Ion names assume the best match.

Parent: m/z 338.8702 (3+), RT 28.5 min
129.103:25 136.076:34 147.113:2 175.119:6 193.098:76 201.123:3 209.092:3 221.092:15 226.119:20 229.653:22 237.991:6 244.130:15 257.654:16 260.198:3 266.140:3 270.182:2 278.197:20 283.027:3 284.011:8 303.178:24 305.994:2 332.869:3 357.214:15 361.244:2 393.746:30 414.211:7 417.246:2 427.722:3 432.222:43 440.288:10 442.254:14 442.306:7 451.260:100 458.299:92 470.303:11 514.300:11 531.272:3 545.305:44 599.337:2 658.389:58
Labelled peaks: 175.12 y1, 201.12 a2, 244.13 DK internal, 303.18 y2, 332.87 parent-H2O+++, 357.21 b3, 393.75 y6++, 414.21 y3-H2O, 432.22 y3, 442.25 y7-H2O++, 442.31 a4, 451.26 y7++, 470.30 b4, 545.31 y4, 658.39 y5
Sequences that fit:
1. LDKLIEQR, probability 0.99
Modified residues: none; Formula: C44H79N13O14; From protein: RAD50-interacting protein 1 (RINT1, Q6NUQ1); Taxon: Homo sapiens; Order taken from the database: none

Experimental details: Organism(s): Homo sapiens. enzyme=trypsin. Fragmented using HCD.